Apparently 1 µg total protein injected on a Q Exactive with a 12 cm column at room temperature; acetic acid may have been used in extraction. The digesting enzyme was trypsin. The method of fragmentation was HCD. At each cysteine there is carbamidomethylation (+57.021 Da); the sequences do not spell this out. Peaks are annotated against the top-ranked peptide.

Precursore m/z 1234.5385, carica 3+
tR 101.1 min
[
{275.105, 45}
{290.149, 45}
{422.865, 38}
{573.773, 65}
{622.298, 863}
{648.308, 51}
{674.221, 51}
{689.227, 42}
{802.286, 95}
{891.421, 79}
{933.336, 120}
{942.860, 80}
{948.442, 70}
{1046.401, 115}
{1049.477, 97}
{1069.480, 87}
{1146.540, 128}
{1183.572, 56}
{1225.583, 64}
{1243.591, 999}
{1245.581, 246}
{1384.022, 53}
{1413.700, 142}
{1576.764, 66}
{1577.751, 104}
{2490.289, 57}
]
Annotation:
y2	290.149
y11++	573.773
y12++	622.298
y6	648.308
b7	674.221
b8	802.286
y8	891.421
b9	933.336
y9	948.442
b10	1046.401
y10	1049.477
y11	1146.540
y12-H2O	1225.583
y12	1243.591
y14	1413.700
y15	1576.764
Peptide: DAGDDEAQMIDETFCNALEYGLPPTGGWGMGIDR
Match probability: 90%
Calculated mass: 3700.5756 Da; Intensity explained: 79%; Bonds covered: 13 of 33; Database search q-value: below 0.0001; Neutral mass: 3700.594 Da; Order not fixed by the main ion series: D1-A7, D11-E19, G21-L22, G27-W28, G29-I32, D33-R34